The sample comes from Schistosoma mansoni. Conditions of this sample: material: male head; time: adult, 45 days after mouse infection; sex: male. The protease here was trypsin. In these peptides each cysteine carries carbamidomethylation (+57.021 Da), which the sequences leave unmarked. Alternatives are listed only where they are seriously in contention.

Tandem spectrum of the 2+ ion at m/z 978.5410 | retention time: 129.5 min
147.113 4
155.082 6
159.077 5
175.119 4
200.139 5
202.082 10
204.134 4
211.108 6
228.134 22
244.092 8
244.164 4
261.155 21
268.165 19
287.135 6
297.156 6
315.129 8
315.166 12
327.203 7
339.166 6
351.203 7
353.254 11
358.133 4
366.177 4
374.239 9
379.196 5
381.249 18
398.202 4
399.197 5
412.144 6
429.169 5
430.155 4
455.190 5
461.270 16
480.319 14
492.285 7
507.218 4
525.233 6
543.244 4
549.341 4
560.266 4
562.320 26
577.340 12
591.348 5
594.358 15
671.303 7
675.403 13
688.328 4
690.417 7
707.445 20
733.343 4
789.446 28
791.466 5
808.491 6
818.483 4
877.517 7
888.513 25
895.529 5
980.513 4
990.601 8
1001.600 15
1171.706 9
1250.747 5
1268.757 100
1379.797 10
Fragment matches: 147.113 y1, 155.082 internal PG, 159.077 internal SA, 200.139 a2, 202.082 internal NS, 204.134 y2, 211.108 b2-NH3, 228.134 b2, 261.155 y3, 268.165 internal PGL, 287.135 internal SAQ, 297.156 b3-H2O, 315.166 b3, 327.203 internal IVN, 374.239 y4, 381.249 internal PGLI, 461.270 y5, 480.319 internal PGLIV, 543.244 b6-NH3, 560.266 b6, 562.320 y6, 594.358 internal PGLIVN, 671.303 b7-NH3, 675.403 y7, 688.328 b7, 789.446 y8, 888.513 y9, 1001.600 y10, 1171.706 y12, 1250.747 y13-H2O, 1268.757 y13, 1379.797 y14-NH3
Assignment: LNSSSAQPGLIVNITSIGGK (confident)
Modified residues: none; Elemental formula: C84H146N24O29; Mass error: -0.7 ppm; Backbone bonds with an ion: 15 of 19; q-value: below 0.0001; Species: Schistosoma mansoni; Residues the ladder does not order: L1-N2, S4-A6, G9-L10